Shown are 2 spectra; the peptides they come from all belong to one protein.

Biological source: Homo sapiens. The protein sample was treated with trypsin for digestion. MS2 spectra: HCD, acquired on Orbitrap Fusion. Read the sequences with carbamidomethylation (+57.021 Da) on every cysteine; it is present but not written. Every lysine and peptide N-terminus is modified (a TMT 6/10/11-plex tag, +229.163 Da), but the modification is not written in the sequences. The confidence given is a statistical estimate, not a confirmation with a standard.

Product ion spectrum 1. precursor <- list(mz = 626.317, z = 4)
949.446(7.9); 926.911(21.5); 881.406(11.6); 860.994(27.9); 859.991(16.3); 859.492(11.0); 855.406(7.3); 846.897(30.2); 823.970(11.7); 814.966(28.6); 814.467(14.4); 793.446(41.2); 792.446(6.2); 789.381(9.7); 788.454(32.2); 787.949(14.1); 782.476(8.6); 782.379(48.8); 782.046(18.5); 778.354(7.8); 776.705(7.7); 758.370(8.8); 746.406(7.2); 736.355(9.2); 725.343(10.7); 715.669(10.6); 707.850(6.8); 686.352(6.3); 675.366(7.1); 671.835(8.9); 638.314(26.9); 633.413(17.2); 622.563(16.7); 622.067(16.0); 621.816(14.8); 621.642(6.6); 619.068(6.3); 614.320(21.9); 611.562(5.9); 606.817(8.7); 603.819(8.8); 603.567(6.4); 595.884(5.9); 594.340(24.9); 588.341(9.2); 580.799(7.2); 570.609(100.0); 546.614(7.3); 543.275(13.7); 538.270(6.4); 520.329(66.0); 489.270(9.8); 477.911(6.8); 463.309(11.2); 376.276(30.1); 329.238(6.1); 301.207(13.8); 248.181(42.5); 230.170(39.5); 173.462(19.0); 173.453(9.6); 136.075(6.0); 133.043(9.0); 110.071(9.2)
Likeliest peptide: VCVSAEREN[Deamidated]RYDCLGSK [confident, 99%]
Peak annotations: imm(C(cam)) 133.04, imm(Y) 136.08, whole tag 230.17, b_1 329.24, y_1 376.28, y_2 463.31, b_10³⁺ 477.91, b_2 489.27, y_3 520.33, y_11³⁺ 543.28, b_12³⁺ 570.61, b_8²⁺ 580.80, b_3 588.34, y_8²⁺ 614.32, parent-H2O⁴⁺ 621.82, parent-NH3⁴⁺ 622.07, y_4 633.41, b_9²⁺ 638.31, y_9²⁺ 671.84, b_4 675.37, b_10-NH3²⁺ 707.85, y_16³⁺ 725.34, y_10²⁺ 736.36, b_5 746.41, b_11-NH3²⁺ 789.38, y_5 793.45, b_12-NH3²⁺ 846.90, b_12²⁺ 855.41, b_13-NH3²⁺ 926.91, y_14-NH3²⁺ 949.45

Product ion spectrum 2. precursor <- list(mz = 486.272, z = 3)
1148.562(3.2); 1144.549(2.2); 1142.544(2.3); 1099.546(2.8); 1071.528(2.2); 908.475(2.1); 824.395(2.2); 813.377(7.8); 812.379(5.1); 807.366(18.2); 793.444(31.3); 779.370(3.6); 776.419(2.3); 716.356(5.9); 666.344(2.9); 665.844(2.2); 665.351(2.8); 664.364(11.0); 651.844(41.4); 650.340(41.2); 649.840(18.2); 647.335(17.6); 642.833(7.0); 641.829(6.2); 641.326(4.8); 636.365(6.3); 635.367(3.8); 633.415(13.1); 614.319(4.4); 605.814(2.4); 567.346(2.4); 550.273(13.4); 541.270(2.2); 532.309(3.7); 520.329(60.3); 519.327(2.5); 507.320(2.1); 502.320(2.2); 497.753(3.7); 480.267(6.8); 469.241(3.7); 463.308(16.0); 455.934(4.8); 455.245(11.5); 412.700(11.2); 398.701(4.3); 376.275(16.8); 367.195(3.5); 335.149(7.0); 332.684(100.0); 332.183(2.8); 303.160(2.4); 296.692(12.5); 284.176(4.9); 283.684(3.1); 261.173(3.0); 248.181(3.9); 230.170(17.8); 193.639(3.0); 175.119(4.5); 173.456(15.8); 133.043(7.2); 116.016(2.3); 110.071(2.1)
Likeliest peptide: RYDCLGSK [confident, 99%]
Peak annotations: imm(C(cam)) 133.04, b_1²⁺ 193.64, whole tag 230.17, b_3²⁺ 332.68, y_1 376.28, b_4²⁺ 412.70, y_2 463.31, b_5²⁺ 469.24, parent-H2O³⁺ 480.27, b_6²⁺ 497.75, y_3-H2O 502.32, y_3 520.33, b_2-NH3 532.31, b_7²⁺ 541.27, y_4 633.42, a_3 636.37, b_3-NH3 647.34, b_3 664.36, y_5-NH3 776.42, y_5 793.44, b_4-NH3 807.37, b_4 824.40, y_6 908.48, y_7 1071.53

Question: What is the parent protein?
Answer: Outer dense fiber protein 1 (ODF1, Q14990).

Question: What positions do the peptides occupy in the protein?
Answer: VCVSAERENRYDCLGSK (148-164), RYDCLGSK (157-164).

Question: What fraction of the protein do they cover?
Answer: Together they cover 17 out of 250 residues (7%).